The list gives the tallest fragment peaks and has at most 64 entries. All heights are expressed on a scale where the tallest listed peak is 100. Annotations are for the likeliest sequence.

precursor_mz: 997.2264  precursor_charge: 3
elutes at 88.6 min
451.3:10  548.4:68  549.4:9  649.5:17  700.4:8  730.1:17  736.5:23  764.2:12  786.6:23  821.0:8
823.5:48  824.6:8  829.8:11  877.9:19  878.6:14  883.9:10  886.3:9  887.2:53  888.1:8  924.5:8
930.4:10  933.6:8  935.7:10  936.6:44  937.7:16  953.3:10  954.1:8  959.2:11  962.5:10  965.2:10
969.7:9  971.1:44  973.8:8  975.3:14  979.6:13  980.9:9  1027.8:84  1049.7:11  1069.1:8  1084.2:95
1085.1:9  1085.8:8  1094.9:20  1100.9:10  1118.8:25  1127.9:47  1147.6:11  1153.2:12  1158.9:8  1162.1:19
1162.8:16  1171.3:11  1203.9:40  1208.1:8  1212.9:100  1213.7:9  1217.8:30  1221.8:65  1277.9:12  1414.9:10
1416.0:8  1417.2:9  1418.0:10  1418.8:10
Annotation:
451.3	y1
548.4	y2
649.5	y3
736.5	y4
823.5	y5
936.6	y6
1049.7	y7
1217.8	y9
1147.6	b7
730.1	b10++
786.6	b11++
829.8	b12++
887.2	b13++
935.7	b14++
971.1	b15++
1027.8	b16++
1084.2	b17++
1127.9	b18++
1171.3	b19++
1221.8	b20++
821.0	b12-H2O++
1118.8	b18-H2O++
1212.9	b20-H2O++ or y20++
549.4	y2 isotope
824.6	y5 isotope
937.7	y6 isotope
First choice: (tmtpro)-FLHMLSNPVDLSNPAIISSTPK(tmtpro), near certain
Modifications: a TMTpro tag on the N-terminus and a TMTpro tag on K22; Elemental formula: C123[13C]14H223N29[15N]4O38S; Error: -1.0 ppm; Matched intensity: 67%; Bonds covered: 13 of 21; Source protein: Ral GTPase-activating protein subunit beta (RALGAPB, Q86X10); Location: 286-307; Organism: Homo sapiens; Observed mass: 2988.657 Da; Residues the ladder does not order: F1-N7, P8-D10

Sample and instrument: Sample organism: Homo sapiens. Sample conditions: material: retina (macular punch inferior to fovea); mixed in multiplex: post-mortem interval 12 h and 18 h, 7 donors; fraction: high pH fraction 40% acetonitrile. The enzyme used for digestion was trypsin. Acquisition: CID on Orbitrap Eclipse. Fragment m/z values are accurate only to about 0.5.